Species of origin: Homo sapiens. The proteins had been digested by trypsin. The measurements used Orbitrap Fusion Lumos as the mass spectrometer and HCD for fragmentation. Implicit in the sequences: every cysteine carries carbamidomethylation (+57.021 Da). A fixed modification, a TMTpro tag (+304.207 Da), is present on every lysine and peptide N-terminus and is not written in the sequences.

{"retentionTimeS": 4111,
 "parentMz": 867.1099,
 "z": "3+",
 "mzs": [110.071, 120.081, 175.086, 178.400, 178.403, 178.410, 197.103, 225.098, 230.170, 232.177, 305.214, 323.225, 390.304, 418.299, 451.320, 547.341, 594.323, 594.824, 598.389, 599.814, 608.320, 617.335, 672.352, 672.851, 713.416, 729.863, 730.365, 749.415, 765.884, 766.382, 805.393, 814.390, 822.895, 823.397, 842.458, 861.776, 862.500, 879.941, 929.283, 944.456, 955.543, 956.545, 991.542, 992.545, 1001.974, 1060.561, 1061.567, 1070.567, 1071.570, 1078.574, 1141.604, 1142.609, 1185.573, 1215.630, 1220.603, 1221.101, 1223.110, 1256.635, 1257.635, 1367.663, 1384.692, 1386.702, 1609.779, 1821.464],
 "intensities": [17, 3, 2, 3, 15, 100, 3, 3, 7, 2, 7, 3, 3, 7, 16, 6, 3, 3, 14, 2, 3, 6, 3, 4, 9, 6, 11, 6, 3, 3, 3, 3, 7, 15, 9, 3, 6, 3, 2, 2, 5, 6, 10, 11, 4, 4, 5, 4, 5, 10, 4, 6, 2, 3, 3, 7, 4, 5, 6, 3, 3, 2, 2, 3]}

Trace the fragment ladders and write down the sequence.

For precursor m/z 867.1099 and charge 3+: neutral mass 2598.308 Da.

Series: y; read from: C-terminus; start: water plus a proton (19.018):
y1 451.320: +432.302 = K(+304.21)
y2 598.389: +147.069 = F
y3 713.416: +115.027 = D
y4 842.458: +129.042 = E
y5 955.543: +113.085 = L/I
y6 1070.567: +115.024 = D
y7 1141.604: +71.037 = A
y8 1256.635: +115.031 = D
y9 1384.692: +128.057 = Q
The last y ion falls 1214.62 short of MH+, which corresponds to an open gap

b ions: N-terminus first, starting mass one proton (1.007):
b1 418.299: +417.292 = L/I with the terminal +304.21
b2 547.341: +129.042 = E
b(n) 749.415: +202.074 = a gap that may be A + M, or D + S (this step gives no order)
b(n) 862.500: +113.085 = L/I
b(n) 991.542: +129.042 = E
b(n) 1078.574: +87.032 = S
b(n) 1215.630: +137.056 = H

The steps fix LE(202.074 Da)LESHQDADLEDFK, where a mass stands for residues that they leave open. Each L may be isoleucine.

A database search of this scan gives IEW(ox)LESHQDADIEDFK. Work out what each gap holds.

W(ox) accounts for the 202.074 gap (calc. 202.074).
Its calculated mass is 2598.310 Da, and the precursor gives 2598.308.

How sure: probable, 90%
Annotation: 110.07 [immonium H], 120.08 [immonium F], 305.21 [cleaved tag], 390.30 [a(1)], 418.30 [b(1)], 451.32 [y(1)], 547.34 [b(2)], 598.39 [y(2)], 608.32 [b(7)^2], 672.35 [b(8)^2], 672.85 [b(8)^2 iso1], 713.42 [y(3)], 729.86 [b(9)^2], 749.42 [b(3)], 814.39 [b(11)-17^2], 822.90 [b(11)^2], 842.46 [y(4)], 862.50 [b(4)], 955.54 [y(5)], 991.54 [b(5)], 992.55 [b(5) iso1], 1060.56 [b(6)-18], 1061.57 [b(6)-18 iso1], 1070.57 [y(6)], 1071.57 [y(6) iso1], 1078.57 [b(6)], 1141.60 [y(7)], 1142.61 [y(7) iso1], 1215.63 [b(7)], 1256.64 [y(8)], 1257.64 [y(8) iso1], 1367.66 [y(9)-17], 1384.69 [y(9)]